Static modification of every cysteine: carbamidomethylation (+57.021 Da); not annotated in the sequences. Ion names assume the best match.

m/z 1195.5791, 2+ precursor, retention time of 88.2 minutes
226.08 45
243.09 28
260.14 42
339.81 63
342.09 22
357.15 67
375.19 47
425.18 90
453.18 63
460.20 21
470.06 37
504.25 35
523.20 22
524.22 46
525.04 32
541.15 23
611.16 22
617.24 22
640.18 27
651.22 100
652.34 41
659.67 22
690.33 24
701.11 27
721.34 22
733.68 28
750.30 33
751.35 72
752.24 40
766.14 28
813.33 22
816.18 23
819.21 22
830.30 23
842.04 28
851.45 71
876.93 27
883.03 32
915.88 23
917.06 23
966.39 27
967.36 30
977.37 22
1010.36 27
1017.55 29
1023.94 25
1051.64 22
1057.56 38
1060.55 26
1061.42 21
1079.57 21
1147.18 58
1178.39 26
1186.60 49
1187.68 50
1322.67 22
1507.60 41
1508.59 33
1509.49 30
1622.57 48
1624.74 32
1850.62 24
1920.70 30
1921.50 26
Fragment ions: y2 +IK 260.14 | y3 +D 375.19 | y4 +E 504.25 | y5 +F 651.22 | y6 +V 750.30 | y7 +T 851.45 | y8 +D 966.39 | y9 +I 1079.57 | y13 1507.60 | y14 +N(+0.98) 1622.57 | y17 +ANI 1920.70 | y18²⁺ +I 1017.55 | b2 +QN 243.09 | b3 +N 357.15 | b4 +I 470.06 | b5 +A 541.15 | b2-NH3 226.08 | b4-NH3 453.18 | b5-H2O 523.20 | b5-NH3 524.22 | b7-NH3 751.35 | precursor-H2O²⁺ 1186.60 | y5 iso1 652.34 | b7-NH3 iso1 752.24 | y13 iso1 1508.59
Possible peptides:
#1 QNNIANIN(+0.98)GEQNIDTVFEDIK - 0.45
#2 QNNIANINGEQN(+0.98)IDTVFEDIK - 0.45
#3 QNNIANINGEQ(+0.98)NIDTVFEDIK - 0.10
Same sequence; the site is what is uncertain.
Protein: Adenylate kinase (adk, D6GQ51); Species: Filifactor alocis; Observed mass: 2389.144 Da

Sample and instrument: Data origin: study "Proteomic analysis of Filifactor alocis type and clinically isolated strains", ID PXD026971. The biological material was derived from Filifactor alocis. The enzyme used for digestion was trypsin. Peptides were fragmented with HCD and the spectra were recorded on Orbitrap Fusion. Fragment m/z values are accurate only to about 0.5.